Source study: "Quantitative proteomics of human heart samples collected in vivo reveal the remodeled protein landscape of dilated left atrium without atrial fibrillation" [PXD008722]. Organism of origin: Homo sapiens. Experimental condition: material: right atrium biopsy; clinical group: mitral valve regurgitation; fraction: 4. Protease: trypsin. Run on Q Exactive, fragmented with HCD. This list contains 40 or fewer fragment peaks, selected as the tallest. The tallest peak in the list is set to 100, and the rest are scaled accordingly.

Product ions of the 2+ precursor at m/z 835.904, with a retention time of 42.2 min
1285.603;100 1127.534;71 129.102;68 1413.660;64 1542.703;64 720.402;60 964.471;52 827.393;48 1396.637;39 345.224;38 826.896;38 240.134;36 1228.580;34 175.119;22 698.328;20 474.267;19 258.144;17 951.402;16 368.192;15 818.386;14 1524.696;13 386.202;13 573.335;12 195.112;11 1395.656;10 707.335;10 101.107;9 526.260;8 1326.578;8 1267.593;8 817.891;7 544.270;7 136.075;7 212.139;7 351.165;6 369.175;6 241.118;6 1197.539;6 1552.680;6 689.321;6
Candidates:
* KEQGTYEDFVEGLR [0.99]
Modified residues: none; Theoretical neutral mass: 1669.7948 Da; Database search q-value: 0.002; Source protein: Myosin light chain 4 (MYL4, P12829); Organism: Homo sapiens; Measured neutral mass: 1669.793 Da; Specificity: one end was not made by the enzyme; Order not fixed by the main ion series: E7-D8, G12-L13
Annotated peaks:
1285.603;100(y11) 1127.534;71(y9) 129.102;68(n/a) 1413.660;64(y12) 1542.703;64(y13) 720.402;60(y6) 964.471;52(y8) 827.393;48(p-17(2+)) 1396.637;39(y12-17) 345.224;38(y3) 826.896;38(p-18(2+)) 240.134;36(b2-18) 1228.580;34(y10) 175.119;22(y1) 698.328;20(y12-18(2+)) 474.267;19(y4) 258.144;17(b2) 951.402;16(b8) 368.192;15(b3-18) 818.386;14(n/a) 1524.696;13(y13-18) 386.202;13(b3) 573.335;12(y5) 195.112;11(n/a) 1395.656;10(y12-18) 707.335;10(b6) 101.107;9(a1) 526.260;8(b5-18) 1326.578;8(b11) 1267.593;8(y11-18) 817.891;7(n/a) 544.270;7(b5) 136.075;7(Imm-Y) 212.139;7(n/a) 351.165;6(n/a) 369.175;6(b3-17) 241.118;6(b2-17) 1197.539;6(b10) 1552.680;6(n/a) 689.321;6(b6-18)